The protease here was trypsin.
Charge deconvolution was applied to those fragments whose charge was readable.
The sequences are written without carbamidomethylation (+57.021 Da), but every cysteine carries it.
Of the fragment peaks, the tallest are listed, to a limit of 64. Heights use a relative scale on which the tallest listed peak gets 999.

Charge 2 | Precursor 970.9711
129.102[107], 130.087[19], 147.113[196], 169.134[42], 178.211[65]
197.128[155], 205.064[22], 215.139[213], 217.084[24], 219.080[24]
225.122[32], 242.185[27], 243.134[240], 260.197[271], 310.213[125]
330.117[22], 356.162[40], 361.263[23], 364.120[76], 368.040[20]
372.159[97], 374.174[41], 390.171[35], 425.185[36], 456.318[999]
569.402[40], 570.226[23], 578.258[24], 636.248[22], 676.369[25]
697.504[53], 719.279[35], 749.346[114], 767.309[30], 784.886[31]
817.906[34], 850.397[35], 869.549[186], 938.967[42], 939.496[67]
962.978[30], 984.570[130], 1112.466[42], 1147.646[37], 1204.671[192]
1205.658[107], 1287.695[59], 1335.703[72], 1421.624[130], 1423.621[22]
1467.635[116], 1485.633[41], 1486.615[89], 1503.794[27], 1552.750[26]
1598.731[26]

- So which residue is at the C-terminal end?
  That is lysine (K).

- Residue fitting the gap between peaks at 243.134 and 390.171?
  The gap is 147.037, which matches methionine (M) with oxidation, residue mass 147.035.

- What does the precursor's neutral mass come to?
  1939.928 Da. Working: subtract the proton mass 1.00728 from the m/z, then multiply by 2.

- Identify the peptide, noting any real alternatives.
  1) ELM[+15.9949]SEMGYDGDKIPVIK	0.95

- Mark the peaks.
  456.318: y4, 260.197: y2, 243.134: b2, 215.139: a2, 147.113: y1, 1204.671: y11, 869.549: y8, 197.128: int. PV, 984.570: y9, 1421.624: b13-CH4SO, 310.213: int. IPV, 1467.635: b13-H2O, 129.102: y1-H2O, 372.159: b3-H2O, 364.120: int. M[+15.9949]SE, 1335.703: y12, 697.504: y6, 169.134: int. PV-CO, 1485.633: b13, 569.402: y5, 1147.646: y10, 390.171: b3, 719.279: b6-H2O, 225.122: b2-H2O, 242.185: y2-H2O, 217.084: int. SE, 130.087: y1-NH3

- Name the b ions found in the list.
  b2, b3 and b13.

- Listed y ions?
  y1, y2, y4, y5, y6, y8, y9, y10, y11 and y12.

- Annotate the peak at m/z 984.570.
  That's y9 at m/z 984.570, in other words the last 9 residues (DGDKIPVIK), charge 1+.

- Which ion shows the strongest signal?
  The peak at m/z 456.318 belongs to y4, i.e. the last 4 residues (PVIK), charge 1+.